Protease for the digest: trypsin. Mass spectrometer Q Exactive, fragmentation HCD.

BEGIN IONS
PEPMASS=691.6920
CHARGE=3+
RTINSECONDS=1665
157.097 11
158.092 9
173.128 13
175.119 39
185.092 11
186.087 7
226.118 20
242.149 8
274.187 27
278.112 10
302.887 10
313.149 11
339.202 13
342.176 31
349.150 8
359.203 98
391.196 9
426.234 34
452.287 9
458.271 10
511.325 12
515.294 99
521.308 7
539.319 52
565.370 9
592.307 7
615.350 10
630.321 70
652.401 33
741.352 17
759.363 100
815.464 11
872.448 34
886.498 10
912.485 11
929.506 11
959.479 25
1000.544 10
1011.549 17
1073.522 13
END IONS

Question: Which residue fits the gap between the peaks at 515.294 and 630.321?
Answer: A residue mass of 115.027, that of aspartate (D), matches the observed gap of 115.027.

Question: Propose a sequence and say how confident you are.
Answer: SPQLLIYNANSLEDGVPSR, almost certain

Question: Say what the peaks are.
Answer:
759.36,y7
515.29,y5
359.20,y3
630.32,y6
539.32,b5
175.12,y1
872.45,y8
426.23,b4
652.40,b6
342.18,y3-NH3
959.48,y9
226.12,internal PQ
741.35,y7-H2O
1073.52,y10
339.20,internal PQL
511.33,a5
815.46,b7
313.15,b3
185.09,b2
929.51,b8
157.10,a2
912.49,b8-NH3
278.11,internal YN
1000.54,b9
458.27,y4
158.09,y1-NH3
565.37,internal PQLLI
391.20,internal IYN
452.29,internal PQLL
349.15,internal YNA
242.15,internal QL
521.31,b5-H2O
186.09,internal NA

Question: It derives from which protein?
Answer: Immunoglobulin kappa chain variable 12-38 (Igkv12-38, A0A0G2JEI7), residues 63 to 81.